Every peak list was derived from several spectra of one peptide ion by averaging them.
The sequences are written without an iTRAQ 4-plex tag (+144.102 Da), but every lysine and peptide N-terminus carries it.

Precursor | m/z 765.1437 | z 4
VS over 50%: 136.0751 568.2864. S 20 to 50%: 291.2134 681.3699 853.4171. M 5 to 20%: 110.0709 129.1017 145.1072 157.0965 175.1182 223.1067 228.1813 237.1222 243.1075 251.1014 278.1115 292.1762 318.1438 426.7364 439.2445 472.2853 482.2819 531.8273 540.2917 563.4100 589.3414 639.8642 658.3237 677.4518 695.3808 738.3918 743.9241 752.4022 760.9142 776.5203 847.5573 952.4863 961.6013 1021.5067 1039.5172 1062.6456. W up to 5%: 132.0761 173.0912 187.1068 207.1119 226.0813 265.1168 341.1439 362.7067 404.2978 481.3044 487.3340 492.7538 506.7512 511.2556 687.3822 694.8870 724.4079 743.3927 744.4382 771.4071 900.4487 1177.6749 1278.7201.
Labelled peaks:
ion	m/z
y1 +K	291.2134
y2 +K	563.4100
y3 +N	677.4518
y4 +V	776.5203
y5 +A	847.5573
y6 +N	961.6013
y6^2	481.3044
y7 +T	1062.6456
y7^2	531.8273
y8 +D	1177.6749
y8^2	589.3414
y9 +T	1278.7201
y9^2	639.8642
y11^2 +NQ	760.9142
b1 +F	292.1762
b2 +F	439.2445
b3 +E	568.2864
b4 +I	681.3699
b5 +G	738.3918
b6 +D	853.4171
b7 +V	952.4863
b8 +S	1039.5172
y10-18^2	694.8870
y10-17^2	695.3808
y11-17^2	752.4022
b8-18	1021.5067
a3	540.2917
int(AT)	173.0912
int(VS)	187.1068
int(SY-28)	223.1067
int(TY-28)	237.1222
int(NQ)	243.1075
int(SY)	251.1014
int(TY)	265.1168
int(YN)	278.1115
imm(Y)	136.0751
whole tag	145.1072
Match: FFEIGDVSYATYNQTDTNAVNKK
Probability: 0.99
Chemical formula: C129[13C]9H209N32[15N]3O43
Calculated monoisotopic mass: 3056.5457 Da
Share of listed intensity explained: 79%
Bonds covered: 18 of 22
Order taken from the database: Y9-Y12, N13-Q14

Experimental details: Species sampled: Plasmodium falciparum. MS/MS fragmentation: HCD.